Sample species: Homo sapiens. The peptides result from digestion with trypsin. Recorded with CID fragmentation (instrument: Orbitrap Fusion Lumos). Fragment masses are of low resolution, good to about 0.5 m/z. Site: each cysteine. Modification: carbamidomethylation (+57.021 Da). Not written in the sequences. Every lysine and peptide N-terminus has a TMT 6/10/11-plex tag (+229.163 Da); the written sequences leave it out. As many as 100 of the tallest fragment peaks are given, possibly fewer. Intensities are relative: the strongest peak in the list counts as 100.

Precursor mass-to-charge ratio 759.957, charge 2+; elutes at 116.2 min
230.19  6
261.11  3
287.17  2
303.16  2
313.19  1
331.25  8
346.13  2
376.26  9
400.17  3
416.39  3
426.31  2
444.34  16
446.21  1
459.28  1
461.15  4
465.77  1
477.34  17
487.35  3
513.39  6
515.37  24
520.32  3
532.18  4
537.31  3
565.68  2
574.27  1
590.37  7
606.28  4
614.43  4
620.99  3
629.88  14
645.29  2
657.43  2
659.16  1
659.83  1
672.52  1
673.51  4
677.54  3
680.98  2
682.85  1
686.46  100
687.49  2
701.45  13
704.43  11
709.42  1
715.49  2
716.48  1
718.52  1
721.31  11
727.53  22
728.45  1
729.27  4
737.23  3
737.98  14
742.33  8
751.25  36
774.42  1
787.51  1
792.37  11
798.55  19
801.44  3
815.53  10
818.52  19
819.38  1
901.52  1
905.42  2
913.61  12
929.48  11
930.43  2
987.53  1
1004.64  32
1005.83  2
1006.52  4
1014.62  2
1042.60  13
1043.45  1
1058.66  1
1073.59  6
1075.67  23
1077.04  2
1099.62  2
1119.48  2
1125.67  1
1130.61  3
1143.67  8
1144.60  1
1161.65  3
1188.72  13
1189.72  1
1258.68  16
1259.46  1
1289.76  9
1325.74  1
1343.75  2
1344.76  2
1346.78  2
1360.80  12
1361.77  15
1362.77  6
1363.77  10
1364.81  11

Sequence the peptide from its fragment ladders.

For precursor m/z 759.957 and charge 2+: neutral mass 1517.899 Da.

y ladder (C-terminus first), start = water + proton (19.018):
y1 376.26: +357.24 = K(+229.16)
y2 477.34: +101.08 = T
y3 590.37: +113.03 = L/I
y4 704.43: +114.06 = N
y5 818.52: +114.09 = N
y6 1004.64: +186.12 = W
y7 1075.67: +71.03 = A
y8 1188.72: +113.05 = L/I
Remainder from the last y ion to MH+: 330.19 = T with the terminal +229.16

From a start of one proton (1.007), the b ions read from the N-terminal end:
b1 331.25: +330.24 = T with the terminal +229.16
b2 444.34: +113.09 = L/I
b3 515.37: +71.03 = A
b4 701.45: +186.08 = W
b5 815.53: +114.08 = N
b6 929.48: +113.95 = N
b7 1042.60: +113.12 = L/I
b8 1143.67: +101.07 = T
Step from the final b ion to the whole peptide (MH+ - H2O): 357.23 = K(+229.16)

The match is TLAWNNITK (calculated mass 1517.897 Da). The ladders do not distinguish L from I.

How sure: confident, 99%
Peaks accounted for:
686.46  y4-H2O+
751.25  precursor-H2O++
1004.64  y6+
515.37  b3+
1075.67  y7+
818.52  y5+
798.55  b5-NH3+
477.34  y2+
444.34  b2+
1188.72  y8+
701.45  b4+
1042.60  b7+
704.43  y4+
929.48  b6+
815.53  b5+
376.26  y1+
1143.67  b8+
331.25  b1+
590.37  y3+
673.51  a4+
801.44  y5-NH3+
416.39  a2+
487.35  a3+
303.16  a1+
426.31  b2-H2O+
1014.62  a7+
1005.83  y6+ iso1
930.43  b6+ iso1
1144.60  b8+ iso1
1043.45  b7+ iso1
1189.72  y8+ iso1
819.38  y5+ iso1